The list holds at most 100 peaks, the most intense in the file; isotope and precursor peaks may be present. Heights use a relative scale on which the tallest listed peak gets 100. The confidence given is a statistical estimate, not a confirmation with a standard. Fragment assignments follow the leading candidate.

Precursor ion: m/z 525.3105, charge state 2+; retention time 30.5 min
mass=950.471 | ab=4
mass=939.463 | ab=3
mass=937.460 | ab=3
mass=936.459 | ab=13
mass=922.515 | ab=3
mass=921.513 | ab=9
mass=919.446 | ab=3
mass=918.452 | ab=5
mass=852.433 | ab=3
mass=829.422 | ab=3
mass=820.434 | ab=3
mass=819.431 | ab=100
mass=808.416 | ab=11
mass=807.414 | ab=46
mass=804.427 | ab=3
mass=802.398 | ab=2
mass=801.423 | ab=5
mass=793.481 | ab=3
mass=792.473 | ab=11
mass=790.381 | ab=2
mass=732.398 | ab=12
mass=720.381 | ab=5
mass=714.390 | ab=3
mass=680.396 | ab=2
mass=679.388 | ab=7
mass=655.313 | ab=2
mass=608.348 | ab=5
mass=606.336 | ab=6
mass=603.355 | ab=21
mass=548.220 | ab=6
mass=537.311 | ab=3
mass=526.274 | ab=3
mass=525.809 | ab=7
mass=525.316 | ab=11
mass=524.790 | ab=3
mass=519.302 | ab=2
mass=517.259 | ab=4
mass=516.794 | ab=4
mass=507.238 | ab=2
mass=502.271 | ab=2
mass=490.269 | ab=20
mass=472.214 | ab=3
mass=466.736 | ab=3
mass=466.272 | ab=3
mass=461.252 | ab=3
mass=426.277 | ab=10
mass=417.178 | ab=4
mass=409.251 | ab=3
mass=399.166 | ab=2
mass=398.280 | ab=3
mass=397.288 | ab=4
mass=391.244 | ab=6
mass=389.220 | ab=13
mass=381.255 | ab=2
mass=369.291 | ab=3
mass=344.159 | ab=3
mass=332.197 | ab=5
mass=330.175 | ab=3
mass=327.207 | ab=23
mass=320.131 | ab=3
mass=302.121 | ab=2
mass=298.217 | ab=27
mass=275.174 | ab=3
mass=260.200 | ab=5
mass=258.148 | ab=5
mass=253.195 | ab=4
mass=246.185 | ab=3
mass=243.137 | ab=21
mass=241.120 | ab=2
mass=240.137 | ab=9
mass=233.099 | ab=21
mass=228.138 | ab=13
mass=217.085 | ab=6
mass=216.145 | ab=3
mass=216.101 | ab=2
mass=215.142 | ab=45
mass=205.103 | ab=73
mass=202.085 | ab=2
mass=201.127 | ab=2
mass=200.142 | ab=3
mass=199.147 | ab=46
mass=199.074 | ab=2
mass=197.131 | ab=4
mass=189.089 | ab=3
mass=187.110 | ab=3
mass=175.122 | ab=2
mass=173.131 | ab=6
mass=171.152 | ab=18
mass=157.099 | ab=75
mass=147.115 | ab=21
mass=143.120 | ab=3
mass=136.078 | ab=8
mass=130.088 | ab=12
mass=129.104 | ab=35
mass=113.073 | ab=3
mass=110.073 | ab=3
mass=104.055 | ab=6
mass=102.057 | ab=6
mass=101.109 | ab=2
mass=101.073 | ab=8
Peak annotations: 147.115 y1; 246.185 y2; 409.251 y3; 466.272 y4; 537.311 y5; 608.348 y6; 679.388 y7; 792.473 y8; 921.513 y9; 258.148 b2; 804.427 b8; 129.104 y1-18; 130.088 y1-17; 240.137 b2-18; 241.120 b2-17; 101.109 a1; 516.794 precursor-17^2; 102.057 Imm-E; 136.078 Imm-Y; 680.396 y7 M+1; 793.481 y8 M+1; 922.515 y9 M+1
Sequence: KELAAAGYVK, probability 0.90
Mods: none
Chemical formula: C48H80N12O14
Calculated mass: 1048.5917 Da
Error: +14.0 ppm
Matched intensity: 16%
Bond coverage: 9 of 9
Protein: Lipid II isoglutaminyl synthase (glutamine-hydrolyzing) subunit MurT (murT, A0AAW9K1L7)
Residues: 437-446
Taxon: Carnobacterium maltaromaticum
Stretches of unproven order: none

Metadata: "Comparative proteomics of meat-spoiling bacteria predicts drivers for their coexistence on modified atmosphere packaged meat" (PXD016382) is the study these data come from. Sample conditions: material: bacterial cells; medium: meat simulation medium; time: exponential growth phase. The peptides come from proteins digested with trypsin. Fragmentation was carried out by HCD, with Q Exactive HF-X as the instrument.